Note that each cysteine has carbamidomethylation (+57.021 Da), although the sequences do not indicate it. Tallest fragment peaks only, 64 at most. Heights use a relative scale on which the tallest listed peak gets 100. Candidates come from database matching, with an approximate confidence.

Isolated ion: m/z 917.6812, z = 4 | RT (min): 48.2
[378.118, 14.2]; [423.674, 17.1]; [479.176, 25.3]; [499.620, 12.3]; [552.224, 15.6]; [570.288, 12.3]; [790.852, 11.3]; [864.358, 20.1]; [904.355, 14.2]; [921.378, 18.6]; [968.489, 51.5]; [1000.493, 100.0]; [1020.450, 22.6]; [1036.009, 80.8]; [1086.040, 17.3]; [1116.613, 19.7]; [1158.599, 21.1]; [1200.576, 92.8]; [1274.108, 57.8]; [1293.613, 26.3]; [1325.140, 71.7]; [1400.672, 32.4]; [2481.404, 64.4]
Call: FQM(+15.99)EPNTGVTFDDVAGVDEAKQDFM(+15.99)EVVEFLK
How sure: 90%
Modifications: oxidation on M3 and oxidation on M25; Calculated monoisotopic mass: 3666.6746 Da; Error: +5.8 ppm; Explained intensity: 64%; Backbone bonds with an ion: 8 of 31; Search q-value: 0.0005; Residues the ladder does not order: F1-T7, D12-V14, G16-K21, Q22-K32
Peak identities:
y11	1400.672
y17(2+)	1000.493
y18(2+)	1036.009
y21(2+)	1200.576
y22(2+)	1274.108
b7	864.358
b8	921.378
b9	1020.450
y17-CH4SO(2+)	968.489
b8-NH3	904.355
TFDD internal	479.176
PNTGVT internal	570.288

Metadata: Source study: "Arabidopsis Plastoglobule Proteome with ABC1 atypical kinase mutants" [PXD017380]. The sample was prepared from Arabidopsis thaliana. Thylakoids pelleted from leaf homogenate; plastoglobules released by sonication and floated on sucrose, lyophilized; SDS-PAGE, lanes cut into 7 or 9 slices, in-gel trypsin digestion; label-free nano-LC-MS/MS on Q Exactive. Experimental condition: strain: Col-0; time: 2.5 weeks growth; medium: soil, 16 hour photoperiod. Peptides were produced with trypsin as the protease. Acquired on Q Exactive.